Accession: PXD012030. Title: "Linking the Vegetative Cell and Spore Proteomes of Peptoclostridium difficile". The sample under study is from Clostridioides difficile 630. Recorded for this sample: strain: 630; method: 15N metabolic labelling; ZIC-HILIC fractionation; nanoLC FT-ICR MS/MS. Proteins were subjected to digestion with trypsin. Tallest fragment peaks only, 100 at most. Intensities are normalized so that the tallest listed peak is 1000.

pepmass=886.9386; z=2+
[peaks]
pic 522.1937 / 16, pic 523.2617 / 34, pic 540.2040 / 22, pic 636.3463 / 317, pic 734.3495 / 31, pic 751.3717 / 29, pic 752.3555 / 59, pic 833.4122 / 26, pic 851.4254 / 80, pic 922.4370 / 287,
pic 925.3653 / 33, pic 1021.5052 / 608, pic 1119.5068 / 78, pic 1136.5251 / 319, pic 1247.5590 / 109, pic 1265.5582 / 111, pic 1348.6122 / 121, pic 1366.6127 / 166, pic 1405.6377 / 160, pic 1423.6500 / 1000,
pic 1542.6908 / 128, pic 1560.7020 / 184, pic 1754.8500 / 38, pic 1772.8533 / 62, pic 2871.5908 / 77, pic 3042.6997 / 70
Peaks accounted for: 523.2617 [y5], 636.3463 [y6], 751.3717 [y7], 922.4370 [y9], 1021.5052 [y10], 1136.5251 [y11], 1366.6127 [y13], 1423.6500 [y14], 1560.7020 [y15], 752.3555 [b7], 851.4254 [b8], 1247.5590 [y12-H2O], 1348.6122 [y13-H2O], 1405.6377 [y14-H2O], 1542.6908 [y15-H2O], 734.3495 [b7-H2O], 833.4122 [b8-H2O], 1119.5068 [b11-H2O], 1772.8533 [precursor]
Leading candidate: LVHGTEDVGNDIGSGFR, 0.99
Calculated mass: 1771.8489 Da | Precursor mass error: +7.7 ppm | Explained intensity: 91% | Bond coverage: 9 of 16 | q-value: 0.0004 | Taxon: Clostridioides difficile | Order not shown by the fragments: L1-V2, T5-E6, G9-N10, G13-R17